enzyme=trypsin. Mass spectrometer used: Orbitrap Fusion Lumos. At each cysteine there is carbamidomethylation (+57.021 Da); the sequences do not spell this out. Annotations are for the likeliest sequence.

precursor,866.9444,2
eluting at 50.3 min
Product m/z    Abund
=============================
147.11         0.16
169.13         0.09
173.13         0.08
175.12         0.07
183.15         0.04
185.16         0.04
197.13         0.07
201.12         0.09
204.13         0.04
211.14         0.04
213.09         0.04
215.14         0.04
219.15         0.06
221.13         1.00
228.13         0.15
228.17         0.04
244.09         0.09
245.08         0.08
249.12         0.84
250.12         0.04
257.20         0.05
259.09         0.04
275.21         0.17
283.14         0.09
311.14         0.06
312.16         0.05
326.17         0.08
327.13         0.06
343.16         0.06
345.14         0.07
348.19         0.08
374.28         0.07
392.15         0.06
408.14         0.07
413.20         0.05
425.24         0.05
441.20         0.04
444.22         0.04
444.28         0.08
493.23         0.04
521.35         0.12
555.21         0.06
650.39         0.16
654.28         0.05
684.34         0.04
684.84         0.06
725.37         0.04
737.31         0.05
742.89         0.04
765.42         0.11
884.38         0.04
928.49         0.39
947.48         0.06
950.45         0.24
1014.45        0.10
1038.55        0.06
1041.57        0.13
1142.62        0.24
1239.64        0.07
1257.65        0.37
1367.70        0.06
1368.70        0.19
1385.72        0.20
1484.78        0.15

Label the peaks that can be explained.
147.11 y(1) | 275.21 y(2) | 374.28 y(3) | 521.35 y(4) | 650.39 y(5) | 765.42 y(6) | 928.49 y(7) | 1041.57 y(8) | 1142.62 y(9) | 1257.65 y(10) | 1385.72 y(11) | 1484.78 y(12) | 742.89 y(12)++ | 249.12 b(2) | 348.19 b(3) | 1239.64 y(10)-H2O | 1367.70 y(11)-H2O | 1368.70 y(11)-NH3 | 684.34 y(11)-H2O++ | 684.84 y(11)-NH3++ | 950.45 b(8)-H2O | 221.13 a(2) | 197.13 internal-TI-H2O | 215.14 internal-TI | 228.13 internal-VQ | 228.17 internal-VK | 244.09 internal-QD | 245.08 internal-DE | 327.13 internal-QDT-H2O | 343.16 internal-VQD | 345.14 internal-QDT | 392.15 internal-DEF | 408.14 internal-YDE | 493.23 internal-DTIY | 555.21 internal-YDEF

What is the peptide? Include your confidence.
TFVQDTIYDEFVKK 99%

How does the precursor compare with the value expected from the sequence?
The error is +1.3 ppm, given a calculated m/z of 866.9433.

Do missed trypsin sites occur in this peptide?
The sequence shows 1: after K13.